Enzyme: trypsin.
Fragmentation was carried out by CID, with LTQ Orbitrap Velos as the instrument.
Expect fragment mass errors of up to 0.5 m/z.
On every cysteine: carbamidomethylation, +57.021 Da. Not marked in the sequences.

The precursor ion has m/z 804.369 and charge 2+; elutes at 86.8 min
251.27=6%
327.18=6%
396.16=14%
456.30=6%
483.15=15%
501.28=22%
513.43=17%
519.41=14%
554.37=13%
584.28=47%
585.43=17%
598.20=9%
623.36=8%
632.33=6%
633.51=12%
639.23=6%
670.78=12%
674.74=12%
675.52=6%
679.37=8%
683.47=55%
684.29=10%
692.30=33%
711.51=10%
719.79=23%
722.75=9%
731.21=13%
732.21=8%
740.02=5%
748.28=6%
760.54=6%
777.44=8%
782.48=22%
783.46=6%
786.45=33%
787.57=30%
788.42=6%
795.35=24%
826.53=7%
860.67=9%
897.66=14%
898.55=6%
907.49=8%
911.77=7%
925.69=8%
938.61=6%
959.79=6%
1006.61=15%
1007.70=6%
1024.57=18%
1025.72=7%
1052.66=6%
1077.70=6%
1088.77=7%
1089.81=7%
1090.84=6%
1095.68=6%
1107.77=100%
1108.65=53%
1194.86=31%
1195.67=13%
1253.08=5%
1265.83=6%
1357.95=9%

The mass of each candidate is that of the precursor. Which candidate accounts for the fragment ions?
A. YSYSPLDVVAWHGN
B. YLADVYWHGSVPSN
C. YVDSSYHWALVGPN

YSYSPLDVVAWHGN (A). b and y ions with a match: 20 for A, 2 for B and 2 for C.

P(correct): 90%
Ions assigned: y_3 +HGN (327.18) | y_4 +W (513.43) | y_5 +A (584.28) | y_6 +V (683.47) | y_7 +V (782.48) | y_8 +D (897.66) | y_10 +PL (1107.77) | y_10(2+) (554.37) | y_11 +S (1194.86) | y_12 +Y (1357.95) | y_12(2+) (679.37) | b_2 +YS (251.27) | b_4 +YS (501.28) | b_6 +PL (711.51) | b_7 +D (826.53) | b_8 +V (925.69) | b_9 +V (1024.57) | b_10 +A (1095.68) | y_10-18 (1089.81) | b_3-18 (396.16) | b_4-18 (483.15) | b_8-18 (907.49) | b_9-18 (1006.61) | b_10-18 (1077.70) | b_5 or y_11(2+) (598.20) | prec-18(2+) (795.35) | y_5 13C (585.43) | y_6 13C (684.29) | y_7 13C (783.46) | y_8 13C (898.55) | b_9-18 13C (1007.70) | b_9 13C (1025.72) | y_10 13C (1108.65) | y_11 13C (1195.67)